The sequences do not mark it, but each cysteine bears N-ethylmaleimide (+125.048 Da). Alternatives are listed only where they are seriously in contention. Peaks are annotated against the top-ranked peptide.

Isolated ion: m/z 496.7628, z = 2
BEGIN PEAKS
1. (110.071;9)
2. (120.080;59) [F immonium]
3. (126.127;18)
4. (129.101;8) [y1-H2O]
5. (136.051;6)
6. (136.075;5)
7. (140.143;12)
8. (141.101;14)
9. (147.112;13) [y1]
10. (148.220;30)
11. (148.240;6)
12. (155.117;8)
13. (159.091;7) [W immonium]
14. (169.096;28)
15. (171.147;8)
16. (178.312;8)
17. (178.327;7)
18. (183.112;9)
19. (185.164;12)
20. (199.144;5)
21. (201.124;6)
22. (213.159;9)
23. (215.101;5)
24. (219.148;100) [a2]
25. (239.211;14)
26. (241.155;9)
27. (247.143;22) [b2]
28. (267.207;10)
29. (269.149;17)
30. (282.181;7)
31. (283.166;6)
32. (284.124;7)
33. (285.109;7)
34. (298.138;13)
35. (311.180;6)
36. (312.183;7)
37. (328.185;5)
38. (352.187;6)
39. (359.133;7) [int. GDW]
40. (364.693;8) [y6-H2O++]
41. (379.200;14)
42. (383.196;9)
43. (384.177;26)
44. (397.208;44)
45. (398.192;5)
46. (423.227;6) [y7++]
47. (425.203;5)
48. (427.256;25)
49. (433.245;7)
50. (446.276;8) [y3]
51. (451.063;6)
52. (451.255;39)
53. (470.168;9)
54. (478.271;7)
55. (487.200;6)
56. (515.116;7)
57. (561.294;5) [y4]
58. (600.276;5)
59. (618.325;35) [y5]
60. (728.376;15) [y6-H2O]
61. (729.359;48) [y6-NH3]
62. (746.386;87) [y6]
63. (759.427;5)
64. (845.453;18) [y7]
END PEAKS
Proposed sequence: FVQGDWIK
How sure: 0.99
PTMs: none
Elemental formula: C48H69N11O12
Mass error: -1.7 ppm
Share of listed intensity explained: 45%
Bond coverage: 6 of 7
Observed mass: 991.511 Da
Order taken from the database: W6-I7

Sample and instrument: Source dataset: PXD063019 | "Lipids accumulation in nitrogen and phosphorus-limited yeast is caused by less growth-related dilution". The study's record names Yarrowia lipolytica and Rhodotorula toruloides. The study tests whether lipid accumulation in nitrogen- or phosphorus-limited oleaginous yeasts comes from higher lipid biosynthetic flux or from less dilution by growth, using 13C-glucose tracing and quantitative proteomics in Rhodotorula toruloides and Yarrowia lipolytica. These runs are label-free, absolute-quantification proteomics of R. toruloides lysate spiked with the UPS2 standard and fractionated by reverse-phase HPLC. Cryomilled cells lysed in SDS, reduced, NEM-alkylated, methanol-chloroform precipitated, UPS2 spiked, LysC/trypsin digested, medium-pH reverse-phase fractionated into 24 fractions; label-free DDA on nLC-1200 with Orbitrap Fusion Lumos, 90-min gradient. Sample conditions: strain: IFO0880; material: cells; method: label-free data-dependent acquisition, Orbitrap Fusion Lumos. Digestion was done with trypsin. Fragmentation | HCD.